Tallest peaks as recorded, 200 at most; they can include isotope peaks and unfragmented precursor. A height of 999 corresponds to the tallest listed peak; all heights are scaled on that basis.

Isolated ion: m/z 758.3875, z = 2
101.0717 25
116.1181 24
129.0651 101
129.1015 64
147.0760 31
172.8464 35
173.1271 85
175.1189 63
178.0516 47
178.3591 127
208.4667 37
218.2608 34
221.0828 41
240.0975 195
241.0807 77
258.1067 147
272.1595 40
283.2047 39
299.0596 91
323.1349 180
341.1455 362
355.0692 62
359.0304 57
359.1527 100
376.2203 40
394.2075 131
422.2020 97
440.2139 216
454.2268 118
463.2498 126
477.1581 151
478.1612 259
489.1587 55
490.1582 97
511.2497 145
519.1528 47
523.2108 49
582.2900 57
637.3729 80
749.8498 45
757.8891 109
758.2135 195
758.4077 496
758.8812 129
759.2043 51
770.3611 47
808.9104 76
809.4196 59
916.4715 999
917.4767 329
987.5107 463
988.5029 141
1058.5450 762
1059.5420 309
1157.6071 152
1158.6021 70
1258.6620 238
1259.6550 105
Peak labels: {"376.2203": "y3 +TQK", "463.2498": "y4 +S", "916.4715": "y8", "987.5107": "y9 +A", "1058.5450": "y10 +A", "1157.6071": "y11 +V", "1258.6620": "y12 +T", "258.1067": "b2 +EQ", "359.1527": "b3 +T", "129.1015": "y1-H2O", "240.0975": "b2-H2O", "241.0807": "b2-NH3", "341.1455": "b3-H2O", "440.2139": "b4-H2O", "511.2497": "b5-H2O", "582.2900": "b6-H2O", "272.1595": "internal TVA", "454.2268": "internal PENI", "101.0717": "Q immonium", "917.4767": "y8 M+1", "1059.5420": "y10 M+1", "1158.6021": "y11 M+1", "1259.6550": "y12 M+1"}
Leading candidate: EQTVAAPENISTQK
Est. probability: 99%
Other candidates: n/a
Chemical formula: C63H106N18O25 | Precursor error: +1.8 ppm | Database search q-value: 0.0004 | Organism: Homo sapiens | Precursor neutral mass: 1514.760 Da | Order not fixed by the main ion series: E1-Q2, P7-I10, T12-K14

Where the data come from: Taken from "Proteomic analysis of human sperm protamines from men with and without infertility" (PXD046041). organism=Homo sapiens. The study assesses protamine isoforms and post-translational modifications in human sperm to find how they differ in infertile men with reduced sperm motility or low sperm count. Sperm from fertile normozoospermic men, infertile asthenozoospermic men and infertile oligoasthenoteratozoospermic men were analysed by top-down and bottom-up LC-MS. These bottom-up runs digest gel-isolated protamine bands with trypsin, chymotrypsin or elastase. Experimental condition: material: sperm; extract: acid-extracted protamines, gel bands of protamine 1 and 2. Proteins were subjected to digestion with trypsin. Run on Orbitrap Fusion Lumos.